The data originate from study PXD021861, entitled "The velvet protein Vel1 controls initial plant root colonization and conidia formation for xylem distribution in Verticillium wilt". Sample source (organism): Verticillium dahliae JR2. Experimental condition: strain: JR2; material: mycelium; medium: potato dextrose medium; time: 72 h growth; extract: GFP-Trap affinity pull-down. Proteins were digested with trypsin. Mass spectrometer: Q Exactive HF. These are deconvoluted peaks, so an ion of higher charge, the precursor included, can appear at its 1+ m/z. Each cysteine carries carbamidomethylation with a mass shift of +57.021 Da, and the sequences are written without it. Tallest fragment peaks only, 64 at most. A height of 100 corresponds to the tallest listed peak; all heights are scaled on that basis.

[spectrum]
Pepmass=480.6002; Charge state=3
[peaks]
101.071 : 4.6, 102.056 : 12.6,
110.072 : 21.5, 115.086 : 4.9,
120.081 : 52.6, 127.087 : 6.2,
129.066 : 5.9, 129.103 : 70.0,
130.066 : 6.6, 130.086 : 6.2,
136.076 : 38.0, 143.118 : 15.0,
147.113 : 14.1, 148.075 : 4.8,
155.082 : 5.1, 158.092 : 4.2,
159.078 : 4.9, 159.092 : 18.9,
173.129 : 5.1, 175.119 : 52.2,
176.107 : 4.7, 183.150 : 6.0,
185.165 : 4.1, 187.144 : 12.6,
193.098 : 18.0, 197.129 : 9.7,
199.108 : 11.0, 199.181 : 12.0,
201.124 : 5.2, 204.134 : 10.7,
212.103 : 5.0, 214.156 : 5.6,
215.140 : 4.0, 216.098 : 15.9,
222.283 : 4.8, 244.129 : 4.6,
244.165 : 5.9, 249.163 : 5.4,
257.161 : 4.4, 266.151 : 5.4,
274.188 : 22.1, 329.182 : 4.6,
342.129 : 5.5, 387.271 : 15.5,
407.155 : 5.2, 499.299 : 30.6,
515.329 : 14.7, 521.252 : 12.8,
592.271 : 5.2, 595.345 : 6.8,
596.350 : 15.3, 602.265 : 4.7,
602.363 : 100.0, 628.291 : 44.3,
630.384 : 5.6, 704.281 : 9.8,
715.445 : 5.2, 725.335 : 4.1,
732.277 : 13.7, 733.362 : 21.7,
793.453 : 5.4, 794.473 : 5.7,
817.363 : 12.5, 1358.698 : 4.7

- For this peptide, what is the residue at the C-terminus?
  It is arginine (R).

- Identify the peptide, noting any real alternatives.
  GTKPEDPLSQIVR
Est. probability: 99%

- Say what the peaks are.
  101.07	Q immonium
102.06	E immonium
158.09	y(1)-NH3
159.08	b(2)
175.12	y(1)
257.16	y(2)-NH3
274.19	y(2)
329.18	internal LSQ
342.13	internal PED
387.27	y(3)
515.33	y(4)
602.36	y(5)
628.29	b(6)
715.45	y(6)
725.34	b(7)
794.47	y(7)-H2O

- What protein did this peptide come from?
  Nucleoporin NSP1 (BJF96_g4738, A0A444S3N7), residues 650 to 662.